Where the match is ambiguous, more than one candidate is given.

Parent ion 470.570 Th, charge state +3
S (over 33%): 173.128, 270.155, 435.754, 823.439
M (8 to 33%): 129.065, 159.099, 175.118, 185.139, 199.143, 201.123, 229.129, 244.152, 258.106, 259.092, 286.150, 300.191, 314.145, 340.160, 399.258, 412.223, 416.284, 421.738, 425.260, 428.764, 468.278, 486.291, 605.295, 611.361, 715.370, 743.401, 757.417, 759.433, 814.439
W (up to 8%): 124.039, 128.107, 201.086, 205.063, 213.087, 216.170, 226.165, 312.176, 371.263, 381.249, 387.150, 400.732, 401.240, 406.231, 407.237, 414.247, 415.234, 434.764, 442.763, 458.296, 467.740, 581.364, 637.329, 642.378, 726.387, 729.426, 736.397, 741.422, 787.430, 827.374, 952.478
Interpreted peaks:
ion	m/z
y1 +R	175.12
y2 +H	312.18
y3 +L	425.26
y5 +SV	611.36
y6 +D	726.39
y7 +P	823.44
y7++	412.22
y8 +E	952.48
y11++ +GAE	605.30
b2 +SI	201.12
y8-H2O++	467.74
a2	173.13
int GAE	258.11
int SVL	300.19
int GAEE	387.15
Match: SIGAEEPDSVLHR
How sure: 99%
Mods: none
Calculated mass: 1408.6947 Da
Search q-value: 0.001
Protein: Multifunctional fusion protein (rpoA, A0A060HJ87)
Cleavage: one end was not made by the enzyme
Order not fixed by the main ion series: S1-I2, G3-E5, S9-V10

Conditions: The sample was prepared from Nitrososphaera viennensis EN76. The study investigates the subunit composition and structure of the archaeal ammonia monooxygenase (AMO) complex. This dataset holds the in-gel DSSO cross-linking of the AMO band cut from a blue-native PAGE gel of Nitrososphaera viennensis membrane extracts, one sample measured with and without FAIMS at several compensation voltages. Sample conditions: strain: EN76; material: membrane protein complex (ammonia monooxygenase band); treatment: DSSO cross-linking; medium: freshwater medium with ammonium chloride and pyruvate, continuous culture; extract: DDM membrane extract, BN-PAGE band 7. enzyme=trypsin. Fragmentation by HCD; spectra measured on Q Exactive HF.